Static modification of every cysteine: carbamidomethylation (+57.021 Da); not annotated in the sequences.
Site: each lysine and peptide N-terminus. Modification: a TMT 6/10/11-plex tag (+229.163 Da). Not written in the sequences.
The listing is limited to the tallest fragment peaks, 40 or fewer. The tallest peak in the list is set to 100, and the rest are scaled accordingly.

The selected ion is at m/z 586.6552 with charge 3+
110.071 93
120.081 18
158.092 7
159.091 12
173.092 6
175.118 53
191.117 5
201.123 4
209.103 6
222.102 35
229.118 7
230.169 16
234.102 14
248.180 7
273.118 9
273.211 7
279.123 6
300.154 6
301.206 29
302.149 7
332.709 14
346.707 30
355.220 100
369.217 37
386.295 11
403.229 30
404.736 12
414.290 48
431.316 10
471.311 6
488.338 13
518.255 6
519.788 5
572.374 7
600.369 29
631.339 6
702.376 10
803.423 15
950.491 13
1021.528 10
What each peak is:
H immonium: 110.07
F immonium: 120.08
y(1)-NH3: 158.09
W immonium: 159.09
int(TA): 173.09
y(1): 175.12
int(LD-CO): 201.12
int(HA): 209.10
int(LD): 229.12
tag ion: 230.17
y(2)-NH3: 273.12
a(1): 273.21
int(ALD): 300.15
b(1): 301.21
b(4) 2+: 369.22
a(2): 386.30
y(3): 403.23
b(5) 2+: 404.74
b(2): 414.29
y(4): 518.26
b(7)-H2O 2+: 519.79
a(3): 572.37
b(3): 600.37
y(5): 631.34
y(6): 702.38
y(7): 803.42
y(8): 950.49
y(9): 1021.53
Putative peptide: AIWHAFTALDLDR [confident]
Chemical formula: C79[13C]4H125N20[15N]O21
Calculated monoisotopic mass: 1756.9463 Da
Mass error: -1.5 ppm
Matched intensity: 67%
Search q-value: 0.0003
Source protein: Switch-associated protein 70 (Swap70, Q6A028)
Protein positions: 11-23
Neutral mass: 1756.944 Da

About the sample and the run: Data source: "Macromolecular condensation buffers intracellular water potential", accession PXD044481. Species sampled: Mus musculus. Sample details: material: primary lung fibroblasts; tmt channels: control, hypoosmotic, hyperosmotic, low temperature, high temperature (duplicates) mixed in one run. Enzyme used for proteolysis: trypsin. Data were collected with HCD fragmentation on Q Exactive.